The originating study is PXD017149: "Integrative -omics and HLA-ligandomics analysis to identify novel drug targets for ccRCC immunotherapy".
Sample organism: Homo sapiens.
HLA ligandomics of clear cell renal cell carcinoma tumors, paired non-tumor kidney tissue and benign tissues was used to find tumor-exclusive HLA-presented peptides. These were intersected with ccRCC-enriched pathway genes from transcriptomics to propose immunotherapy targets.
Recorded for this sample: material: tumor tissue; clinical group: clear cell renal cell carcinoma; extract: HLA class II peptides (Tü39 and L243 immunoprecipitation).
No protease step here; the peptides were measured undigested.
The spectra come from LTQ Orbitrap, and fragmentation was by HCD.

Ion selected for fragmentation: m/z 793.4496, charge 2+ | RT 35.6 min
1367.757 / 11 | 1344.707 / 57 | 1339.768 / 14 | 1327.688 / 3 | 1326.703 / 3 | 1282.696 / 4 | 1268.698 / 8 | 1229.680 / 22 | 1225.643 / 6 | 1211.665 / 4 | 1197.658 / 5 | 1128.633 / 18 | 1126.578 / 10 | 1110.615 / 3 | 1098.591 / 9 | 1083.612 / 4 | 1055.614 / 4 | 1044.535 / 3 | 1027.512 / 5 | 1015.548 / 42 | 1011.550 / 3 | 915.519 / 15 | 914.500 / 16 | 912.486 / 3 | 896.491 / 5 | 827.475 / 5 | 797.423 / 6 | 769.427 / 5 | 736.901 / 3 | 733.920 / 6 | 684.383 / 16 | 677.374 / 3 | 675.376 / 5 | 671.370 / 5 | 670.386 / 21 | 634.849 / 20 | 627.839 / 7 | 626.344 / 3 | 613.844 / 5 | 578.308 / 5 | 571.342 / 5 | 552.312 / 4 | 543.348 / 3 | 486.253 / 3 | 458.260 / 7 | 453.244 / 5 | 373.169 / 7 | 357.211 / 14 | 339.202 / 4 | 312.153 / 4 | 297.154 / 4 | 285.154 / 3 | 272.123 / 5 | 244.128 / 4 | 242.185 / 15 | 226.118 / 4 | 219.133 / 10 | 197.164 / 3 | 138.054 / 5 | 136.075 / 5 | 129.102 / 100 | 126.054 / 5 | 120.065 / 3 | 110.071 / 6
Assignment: LKDTLTSRPAQGVVT
Est. probability: 99%
Molecular formula: C68H120N20O23
Monoisotopic mass: 1584.8835 Da
Matched intensity: 60%
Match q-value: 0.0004
Taxon: Homo sapiens
Observed mass: 1584.885 Da
Residues the ladder does not order: P9-A10
Peak identities: 120.065 y1, 219.133 y2, 242.185 b2, 244.128 internal KD, 285.154 internal QGV, 297.154 internal PAQ, 339.202 b3-H2O, 357.211 b3, 453.244 internal PAQGV, 458.260 b4, 486.253 y5-NH3, 543.348 a5, 552.312 internal PAQGVV, 571.342 b5, 634.849 b12^2, 671.370 y7, 675.376 b13-H2O^2, 684.383 b13^2, 733.920 b14^2, 736.901 y14^2, 827.475 y8, 896.491 y9-H2O, 914.500 y9, 915.519 b8, 1015.548 y10, 1055.614 a10, 1083.612 b10, 1110.615 y11-H2O, 1128.633 y11, 1211.665 b11, 1229.680 y12, 1268.698 b12, 1326.703 y13-H2O, 1327.688 y13-NH3, 1339.768 a13, 1344.707 y13, 1367.757 b13